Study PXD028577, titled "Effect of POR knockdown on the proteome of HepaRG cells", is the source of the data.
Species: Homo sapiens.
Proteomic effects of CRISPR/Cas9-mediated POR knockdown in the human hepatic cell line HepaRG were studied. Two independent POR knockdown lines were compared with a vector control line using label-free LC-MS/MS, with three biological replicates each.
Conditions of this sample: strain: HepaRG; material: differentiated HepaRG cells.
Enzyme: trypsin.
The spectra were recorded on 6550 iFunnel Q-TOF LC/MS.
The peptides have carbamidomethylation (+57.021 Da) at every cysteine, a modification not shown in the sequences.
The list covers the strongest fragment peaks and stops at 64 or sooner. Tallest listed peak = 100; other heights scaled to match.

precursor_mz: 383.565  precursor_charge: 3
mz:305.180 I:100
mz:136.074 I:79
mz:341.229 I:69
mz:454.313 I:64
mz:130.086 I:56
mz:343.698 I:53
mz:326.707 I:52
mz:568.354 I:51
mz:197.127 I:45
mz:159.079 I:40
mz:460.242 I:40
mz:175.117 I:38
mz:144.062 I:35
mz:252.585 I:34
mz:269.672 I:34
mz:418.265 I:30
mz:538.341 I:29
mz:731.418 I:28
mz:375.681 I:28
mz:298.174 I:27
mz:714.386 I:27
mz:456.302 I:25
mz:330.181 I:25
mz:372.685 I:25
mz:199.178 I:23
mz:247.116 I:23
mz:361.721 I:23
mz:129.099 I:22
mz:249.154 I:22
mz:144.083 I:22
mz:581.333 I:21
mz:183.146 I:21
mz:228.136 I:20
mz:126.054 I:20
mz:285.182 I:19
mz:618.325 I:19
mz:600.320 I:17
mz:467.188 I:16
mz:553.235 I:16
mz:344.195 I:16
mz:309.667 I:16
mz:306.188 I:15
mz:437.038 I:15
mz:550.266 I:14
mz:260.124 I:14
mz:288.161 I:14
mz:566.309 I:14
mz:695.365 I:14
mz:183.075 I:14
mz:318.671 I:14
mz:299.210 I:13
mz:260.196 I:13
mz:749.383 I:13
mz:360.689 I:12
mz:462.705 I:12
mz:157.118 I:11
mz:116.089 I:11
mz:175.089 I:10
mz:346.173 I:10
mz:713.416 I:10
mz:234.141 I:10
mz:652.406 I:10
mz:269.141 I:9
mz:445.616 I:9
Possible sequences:
  RAILNYIASK (0.99)
Modifications: none
Elemental formula: C52H89N15O14
Monoisotopic mass: 1147.6713 Da
Share of listed intensity explained: 34%
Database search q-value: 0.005
Precursor neutral mass: 1147.673 Da
Fragment annotation: 130.086 is y1-NH3, 136.074 is imm. Y, 234.141 is y2, 305.180 is y3, 341.229 is b3, 418.265 is y4, 454.313 is b4, 568.354 is b5, 581.333 is y5, 695.365 is y6, 713.416 is b6-H2O, 714.386 is b6-NH3, 731.418 is b6